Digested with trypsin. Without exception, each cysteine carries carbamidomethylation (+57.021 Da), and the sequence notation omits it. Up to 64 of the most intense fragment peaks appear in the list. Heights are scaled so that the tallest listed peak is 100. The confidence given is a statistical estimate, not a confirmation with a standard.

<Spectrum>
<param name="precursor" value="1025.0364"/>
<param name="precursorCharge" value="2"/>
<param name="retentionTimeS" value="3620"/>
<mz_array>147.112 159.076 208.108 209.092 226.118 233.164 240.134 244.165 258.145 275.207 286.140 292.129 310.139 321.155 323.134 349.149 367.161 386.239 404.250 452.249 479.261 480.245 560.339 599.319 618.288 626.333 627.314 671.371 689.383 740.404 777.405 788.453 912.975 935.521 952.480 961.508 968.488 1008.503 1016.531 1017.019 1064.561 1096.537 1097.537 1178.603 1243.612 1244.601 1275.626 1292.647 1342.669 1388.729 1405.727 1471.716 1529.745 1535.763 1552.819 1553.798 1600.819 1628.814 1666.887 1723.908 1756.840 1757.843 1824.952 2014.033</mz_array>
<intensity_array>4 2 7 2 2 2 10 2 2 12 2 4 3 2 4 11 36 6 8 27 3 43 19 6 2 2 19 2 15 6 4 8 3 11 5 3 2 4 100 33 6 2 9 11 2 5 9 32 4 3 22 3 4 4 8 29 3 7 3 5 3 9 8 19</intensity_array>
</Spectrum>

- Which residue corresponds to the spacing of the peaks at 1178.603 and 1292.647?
  The peaks are 114.044 apart, matching asparagine (N) with residue mass 114.043.

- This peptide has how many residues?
  The peptide is 18 residues long.

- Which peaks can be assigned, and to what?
  147.112 y1, 275.207 y2, 404.250 y3, 560.339 y5, 689.383 y6, 788.453 y7, 935.521 y8, 1064.561 y9, 1178.603 y10, 1292.647 y11, 1405.727 y12, 226.118 b2, 386.239 y3-H2O, 671.371 y6-H2O, 1275.626 y11-NH3, 1535.763 y13-NH3, 208.108 b2-H2O, 209.092 b2-NH3, 310.139 b3-NH3, 367.161 b4-NH3, 479.261 b5-H2O, 480.245 b5-NH3, 626.333 b6-H2O, 627.314 b6-NH3, 740.404 b7-NH3, 968.488 b9-NH3, 1096.537 b10-H2O, 1243.612 b11-H2O, 1244.601 b11-NH3, 1342.669 b12-H2O, 1471.716 b13-H2O, 1756.840 b16-H2O, 1757.843 b16-NH3, 1016.531 precursor-NH3 2+, 159.076 int(TG), 240.134 int(EK-H2O), 258.145 int(EK), 286.140 int(VEG)

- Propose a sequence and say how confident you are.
  * QPTGLFINNEFVEGVEKK	secure, 99%